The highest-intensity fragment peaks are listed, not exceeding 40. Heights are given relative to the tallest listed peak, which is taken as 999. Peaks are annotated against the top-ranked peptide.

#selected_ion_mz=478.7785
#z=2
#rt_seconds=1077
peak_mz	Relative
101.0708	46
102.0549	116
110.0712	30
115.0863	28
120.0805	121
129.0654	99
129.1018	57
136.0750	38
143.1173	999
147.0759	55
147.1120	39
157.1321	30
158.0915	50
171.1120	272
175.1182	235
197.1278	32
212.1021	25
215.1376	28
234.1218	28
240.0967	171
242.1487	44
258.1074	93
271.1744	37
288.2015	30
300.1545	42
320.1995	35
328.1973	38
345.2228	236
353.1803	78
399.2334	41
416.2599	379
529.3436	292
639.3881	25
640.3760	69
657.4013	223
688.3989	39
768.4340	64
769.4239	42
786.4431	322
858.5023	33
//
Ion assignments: 175.1182 y1, 288.2015 y2, 345.2228 y3, 416.2599 y4, 529.3436 y5, 657.4013 y6, 786.4431 y7, 171.1120 b2, 300.1545 b3, 158.0915 y1-NH3, 271.1744 y2-NH3, 328.1973 y3-NH3, 399.2334 y4-NH3, 640.3760 y6-NH3, 768.4340 y7-H2O, 769.4239 y7-NH3, 143.1173 a2, 129.0654 internal-AG, 240.0967 internal-EQ-H2O, 242.1487 internal-QL, 258.1074 internal-EQ, 101.0708 imm(Q), 102.0549 imm(E)
Peptide call: GIEQLAGLR, 99%
Molecular formula: C41H73N13O13
Measured neutral mass: 955.542 Da
Order not shown by the fragments: G1-I2

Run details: The digestion used trypsin. Instrument: Q Exactive HF (fragmentation by HCD).